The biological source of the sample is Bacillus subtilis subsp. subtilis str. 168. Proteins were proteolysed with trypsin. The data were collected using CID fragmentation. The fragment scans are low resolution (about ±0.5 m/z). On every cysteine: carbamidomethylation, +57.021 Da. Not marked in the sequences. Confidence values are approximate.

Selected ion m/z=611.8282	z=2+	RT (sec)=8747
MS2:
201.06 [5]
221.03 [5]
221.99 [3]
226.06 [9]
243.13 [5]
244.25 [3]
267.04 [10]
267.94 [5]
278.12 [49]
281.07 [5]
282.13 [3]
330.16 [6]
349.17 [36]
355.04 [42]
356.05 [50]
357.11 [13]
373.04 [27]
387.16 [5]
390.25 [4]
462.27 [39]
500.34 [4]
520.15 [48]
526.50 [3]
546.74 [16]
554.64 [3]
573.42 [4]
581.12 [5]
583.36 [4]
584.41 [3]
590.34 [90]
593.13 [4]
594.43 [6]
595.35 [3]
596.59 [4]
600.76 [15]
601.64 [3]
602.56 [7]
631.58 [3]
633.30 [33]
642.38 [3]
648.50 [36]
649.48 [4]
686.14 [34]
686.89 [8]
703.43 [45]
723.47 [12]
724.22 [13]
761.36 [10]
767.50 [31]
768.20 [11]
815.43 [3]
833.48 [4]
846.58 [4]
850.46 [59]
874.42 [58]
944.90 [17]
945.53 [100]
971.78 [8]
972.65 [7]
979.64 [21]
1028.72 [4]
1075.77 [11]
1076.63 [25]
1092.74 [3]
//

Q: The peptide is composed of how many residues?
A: 10 residues.

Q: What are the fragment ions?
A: 278.12 (y2 +MK) | 349.17 (y3 +A) | 462.27 (y4 +I) | 590.34 (y5 +Q) | 703.43 (y6 +L) | 850.46 (y7 +F) | 979.64 (y8 +E) | 546.74 (y9^2+ +L) | 373.04 (b3 +(carb)-SLE) | 520.15 (b4 +F) | 633.30 (b5 +L) | 761.36 (b6 +Q) | 874.42 (b7 +I) | 945.53 (b8 +A) | 1076.63 (b9 +M) | 833.48 (y7-17) | 226.06 (b2-18)

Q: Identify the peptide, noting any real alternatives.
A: (carb)-SLEFLQIAMK
Match confidence: fairly confident

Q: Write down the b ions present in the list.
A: b3, b4, b5, b6, b7, b8 and b9.

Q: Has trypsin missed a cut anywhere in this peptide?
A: No site was missed.

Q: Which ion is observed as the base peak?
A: At m/z 945.53 the ion is b8, which denotes the first 8 residues (SLEFLQIA), charge 1+.

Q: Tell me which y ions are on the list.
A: y2, y3, y4, y5, y6, y7, y8 and y9.